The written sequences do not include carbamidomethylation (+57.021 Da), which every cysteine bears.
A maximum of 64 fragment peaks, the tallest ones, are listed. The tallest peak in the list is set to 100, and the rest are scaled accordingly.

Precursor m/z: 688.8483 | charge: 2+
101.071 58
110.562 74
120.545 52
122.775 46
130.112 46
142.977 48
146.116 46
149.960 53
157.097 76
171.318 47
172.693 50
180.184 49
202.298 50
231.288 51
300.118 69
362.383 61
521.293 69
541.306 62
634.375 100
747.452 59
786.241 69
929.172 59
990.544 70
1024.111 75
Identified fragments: 101.071 [imm(Q)], 157.097 [a(2)+], 300.118 [b(3)+], 521.293 [y(5)+], 634.375 [y(6)+], 747.452 [y(7)+], 990.544 [y(9)+]
Suggested sequence: SPDSDQILSVSTK
Certainty: 0.90
Alternative assignments: none found
Modifications: none
Chemical formula: C57H97N15O24
Calculated monoisotopic mass: 1375.6831 Da
Error: -0.8 ppm
Cleavages seen: 5 of 12
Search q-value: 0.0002
Source protein: Complement component 8, gamma polypeptide (c8g, A0A671WBF8)
Position in protein: 95-107
Taxon: Sparus aurata
Observed mass: 1375.682 Da
Residues whose order the peaks leave open: S1-D3, D5-Q6, S9-K13

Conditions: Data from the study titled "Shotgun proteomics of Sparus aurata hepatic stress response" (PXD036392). Material from Sparus aurata was analysed. The peptides come from proteins digested with trypsin. Note that the instrument was Q Exactive.